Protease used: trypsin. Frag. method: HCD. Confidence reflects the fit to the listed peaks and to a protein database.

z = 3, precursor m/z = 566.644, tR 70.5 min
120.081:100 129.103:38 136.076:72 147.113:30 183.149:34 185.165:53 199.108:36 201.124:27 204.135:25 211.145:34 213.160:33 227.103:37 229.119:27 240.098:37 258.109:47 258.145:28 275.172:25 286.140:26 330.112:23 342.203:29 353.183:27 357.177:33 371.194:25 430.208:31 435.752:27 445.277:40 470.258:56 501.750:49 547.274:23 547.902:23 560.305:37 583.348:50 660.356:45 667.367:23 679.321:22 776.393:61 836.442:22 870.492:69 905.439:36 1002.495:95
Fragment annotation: {"147.113": "y1 +K", "275.172": "y2 +Q", "445.277": "y4 +GL", "560.305": "y5 +D", "776.393": "y7 +CL", "905.439": "y8 +E", "1002.495": "y9 +P", "501.750": "y9²⁺", "213.160": "b2 +LV", "342.203": "b3 +E", "470.258": "b4 +Q", "583.348": "b5 +L", "129.103": "y1-H2O", "258.145": "y2-NH3", "185.165": "a2", "286.140": "LDG internal", "330.112": "PEC internal", "353.183": "EQL-H2O internal", "357.177": "VEQ internal", "371.194": "EQL internal"}
Assignment: LVEQLLPECLDGLQK (99%)
Modifications: none
Chemical formula: C75H128N18O24S
Theoretical neutral mass: 1696.9070 Da
Matched intensity: 51%
Bonds covered: 11 of 14
Stretches of unproven order: L1-V2, C9-L10, G12-L13